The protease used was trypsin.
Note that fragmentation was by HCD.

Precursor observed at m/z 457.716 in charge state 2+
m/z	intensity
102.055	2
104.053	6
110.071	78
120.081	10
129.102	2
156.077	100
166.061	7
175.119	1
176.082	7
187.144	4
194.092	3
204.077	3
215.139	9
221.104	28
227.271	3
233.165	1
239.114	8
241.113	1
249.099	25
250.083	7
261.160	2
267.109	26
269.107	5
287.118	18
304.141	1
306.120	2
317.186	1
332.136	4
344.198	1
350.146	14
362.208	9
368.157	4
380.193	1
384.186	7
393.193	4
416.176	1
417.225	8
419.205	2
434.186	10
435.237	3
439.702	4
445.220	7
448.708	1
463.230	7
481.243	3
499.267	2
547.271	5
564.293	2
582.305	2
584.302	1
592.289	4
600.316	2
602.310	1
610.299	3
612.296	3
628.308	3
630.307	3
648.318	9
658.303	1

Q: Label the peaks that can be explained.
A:
  102.055 a1
  104.053 M immonium
  110.071 H immonium
  120.081 F immonium
  156.077 y1
  187.144 internal TL-CO
  215.139 internal TL
  233.165 internal LF-CO
  239.114 a2
  249.099 b2-H2O
  261.160 internal LF
  267.109 b2
  269.107 y2-H2O
  287.118 y2
  344.198 internal TLF-H2O
  350.146 b3-H2O
  362.208 internal TLF
  368.157 b3
  384.186 y6-H2O++
  393.193 y6++
  416.176 y3-H2O
  434.186 y3
  448.708 precursor-H2O++
  463.230 b4-H2O
  481.243 b4
  499.267 internal HTLF
  547.271 y4
  600.316 a5
  610.299 b5-H2O
  628.308 b5
  630.307 y5-H2O
  648.318 y5

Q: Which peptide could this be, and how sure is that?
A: EHTLFMH, very high

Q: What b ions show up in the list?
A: b2, b3, b4 and b5.

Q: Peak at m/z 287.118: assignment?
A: At m/z 287.118: y2, corresponding to the last 2 residues (MH), charge 1+.